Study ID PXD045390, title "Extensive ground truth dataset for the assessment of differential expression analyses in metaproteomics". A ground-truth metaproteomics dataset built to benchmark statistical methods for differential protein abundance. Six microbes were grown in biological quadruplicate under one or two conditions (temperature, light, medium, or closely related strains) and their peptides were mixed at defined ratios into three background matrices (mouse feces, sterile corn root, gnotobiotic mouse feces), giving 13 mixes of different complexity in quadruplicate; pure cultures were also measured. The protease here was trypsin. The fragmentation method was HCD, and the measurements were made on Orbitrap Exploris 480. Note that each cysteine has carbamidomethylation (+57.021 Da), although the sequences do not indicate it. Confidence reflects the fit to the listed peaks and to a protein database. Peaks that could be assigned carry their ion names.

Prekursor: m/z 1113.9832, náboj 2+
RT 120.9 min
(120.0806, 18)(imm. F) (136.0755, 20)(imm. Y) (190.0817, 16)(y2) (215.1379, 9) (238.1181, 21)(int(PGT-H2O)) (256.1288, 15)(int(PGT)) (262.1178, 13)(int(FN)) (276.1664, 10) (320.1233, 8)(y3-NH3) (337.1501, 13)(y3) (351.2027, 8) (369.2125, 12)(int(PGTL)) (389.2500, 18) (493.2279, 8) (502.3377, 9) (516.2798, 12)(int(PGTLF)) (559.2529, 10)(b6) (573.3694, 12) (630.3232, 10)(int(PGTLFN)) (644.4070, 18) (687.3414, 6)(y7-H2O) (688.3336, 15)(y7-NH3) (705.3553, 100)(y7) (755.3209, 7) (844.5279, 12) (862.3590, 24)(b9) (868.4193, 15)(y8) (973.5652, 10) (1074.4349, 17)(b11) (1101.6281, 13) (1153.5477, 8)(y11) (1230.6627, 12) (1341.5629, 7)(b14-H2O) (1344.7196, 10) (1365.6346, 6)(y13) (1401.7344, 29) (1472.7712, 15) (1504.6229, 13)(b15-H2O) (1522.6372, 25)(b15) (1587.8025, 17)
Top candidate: ALGEGMSTDPDPSTYPGTLFNG
Estimated probability: 0.90
PTMs: none | Precursor error: -12.0 ppm | Matched intensity: 65% | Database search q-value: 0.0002
Likely interfering peptide: LTYDFDAGNEQESIAALLTR, 2+, precursor 1114.05. Ions: b2 at 215.1379, y2 at 276.1664, y3 at 389.2500, b4 at 493.2279, y5 at 573.3694, y6 at 644.4070, b6 at 755.3209, y8 at 844.5279, y9 at 973.5652, y10 at 1101.6281, y11 at 1230.6627, y13 at 1401.7344, y14 at 1472.7712, y15 at 1587.8025